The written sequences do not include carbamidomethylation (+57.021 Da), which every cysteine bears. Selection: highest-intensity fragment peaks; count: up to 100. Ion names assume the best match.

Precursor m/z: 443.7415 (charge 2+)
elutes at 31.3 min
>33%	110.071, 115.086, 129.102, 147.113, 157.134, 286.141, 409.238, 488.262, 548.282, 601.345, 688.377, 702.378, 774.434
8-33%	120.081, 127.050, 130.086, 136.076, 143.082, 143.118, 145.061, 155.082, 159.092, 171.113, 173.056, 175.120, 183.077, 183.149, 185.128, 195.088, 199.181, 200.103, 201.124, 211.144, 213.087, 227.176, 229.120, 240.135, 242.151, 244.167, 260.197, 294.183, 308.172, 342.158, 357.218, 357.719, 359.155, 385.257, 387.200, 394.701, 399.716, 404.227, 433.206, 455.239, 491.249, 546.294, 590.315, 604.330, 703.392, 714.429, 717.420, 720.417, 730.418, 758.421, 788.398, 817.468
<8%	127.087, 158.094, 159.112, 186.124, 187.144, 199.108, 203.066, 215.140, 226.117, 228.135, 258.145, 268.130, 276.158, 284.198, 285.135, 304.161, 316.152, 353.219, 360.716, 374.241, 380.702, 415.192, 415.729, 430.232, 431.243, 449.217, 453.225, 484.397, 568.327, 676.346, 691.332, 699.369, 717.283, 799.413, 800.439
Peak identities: 147.113 -> y1; 294.183 -> y2; 431.243 -> y3; 488.262 -> y4; 601.345 -> y5; 714.429 -> y6; 357.719 -> y6++; 173.056 -> b2; 286.141 -> b3; 129.102 -> y1-H2O; 130.086 -> y1-NH3; 268.130 -> b3-H2O; 145.061 -> a2; 258.145 -> a3; 284.198 -> internal-LLG; 308.172 -> internal-LGH; 342.158 -> internal-GHF; 455.239 -> internal-LGHF; 110.071 -> imm(H); 120.081 -> imm(F)
Rank 1: GDLLGHFK (near certain, 99%)
Monoisotopic mass: 885.4709 Da | Backbone bonds with an ion: 6 of 7 | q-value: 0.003 | Taxon: Mus musculus | Precursor neutral mass: 885.468 Da | Specificity: one end was not made by the enzyme

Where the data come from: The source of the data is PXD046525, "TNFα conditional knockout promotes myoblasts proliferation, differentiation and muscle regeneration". The analysed material came from Mus musculus. The proteins were cleaved with trypsin. The spectra come from Orbitrap Exploris 480, and fragmentation was by HCD.